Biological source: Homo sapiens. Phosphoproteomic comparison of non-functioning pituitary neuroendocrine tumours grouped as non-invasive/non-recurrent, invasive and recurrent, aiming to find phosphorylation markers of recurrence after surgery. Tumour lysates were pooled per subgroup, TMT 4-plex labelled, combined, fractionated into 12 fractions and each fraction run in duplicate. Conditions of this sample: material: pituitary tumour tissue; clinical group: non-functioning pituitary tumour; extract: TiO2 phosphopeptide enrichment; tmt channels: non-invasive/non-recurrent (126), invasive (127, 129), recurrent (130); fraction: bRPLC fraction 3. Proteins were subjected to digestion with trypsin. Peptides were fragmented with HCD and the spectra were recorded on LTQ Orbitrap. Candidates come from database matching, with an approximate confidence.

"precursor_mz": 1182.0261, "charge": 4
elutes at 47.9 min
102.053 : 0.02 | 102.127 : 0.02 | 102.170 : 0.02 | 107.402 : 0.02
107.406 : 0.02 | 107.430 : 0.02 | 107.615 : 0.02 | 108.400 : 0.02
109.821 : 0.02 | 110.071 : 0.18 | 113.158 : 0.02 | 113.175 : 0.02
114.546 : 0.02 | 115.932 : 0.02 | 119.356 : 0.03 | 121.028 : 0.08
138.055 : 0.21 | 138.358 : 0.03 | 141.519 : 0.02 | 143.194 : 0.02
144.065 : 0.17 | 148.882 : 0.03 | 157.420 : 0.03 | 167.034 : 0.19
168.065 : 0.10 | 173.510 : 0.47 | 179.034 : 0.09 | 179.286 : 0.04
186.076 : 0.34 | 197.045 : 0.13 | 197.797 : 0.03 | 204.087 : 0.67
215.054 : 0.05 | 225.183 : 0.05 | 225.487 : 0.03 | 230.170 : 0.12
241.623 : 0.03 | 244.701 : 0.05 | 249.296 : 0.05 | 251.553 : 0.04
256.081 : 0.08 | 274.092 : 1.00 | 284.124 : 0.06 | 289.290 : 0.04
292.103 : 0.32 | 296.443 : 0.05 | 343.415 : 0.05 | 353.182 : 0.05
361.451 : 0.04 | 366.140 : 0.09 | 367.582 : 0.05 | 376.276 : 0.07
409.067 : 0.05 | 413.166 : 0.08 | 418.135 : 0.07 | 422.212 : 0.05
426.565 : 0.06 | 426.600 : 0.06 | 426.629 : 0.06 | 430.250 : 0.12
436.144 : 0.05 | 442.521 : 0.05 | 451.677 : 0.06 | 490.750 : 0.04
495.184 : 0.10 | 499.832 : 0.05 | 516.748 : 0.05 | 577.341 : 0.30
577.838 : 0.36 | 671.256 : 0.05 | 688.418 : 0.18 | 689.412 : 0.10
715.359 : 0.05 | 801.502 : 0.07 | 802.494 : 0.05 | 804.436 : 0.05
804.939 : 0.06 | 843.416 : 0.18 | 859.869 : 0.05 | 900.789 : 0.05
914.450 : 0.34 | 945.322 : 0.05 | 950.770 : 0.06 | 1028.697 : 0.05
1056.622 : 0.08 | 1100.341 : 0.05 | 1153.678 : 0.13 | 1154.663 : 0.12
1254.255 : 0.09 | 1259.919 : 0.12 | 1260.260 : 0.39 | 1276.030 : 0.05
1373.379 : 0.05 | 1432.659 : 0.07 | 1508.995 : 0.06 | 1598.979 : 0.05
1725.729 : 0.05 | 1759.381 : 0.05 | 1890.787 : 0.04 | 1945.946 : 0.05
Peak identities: none made
First choice: not identified
Neutral mass: 4724.075 Da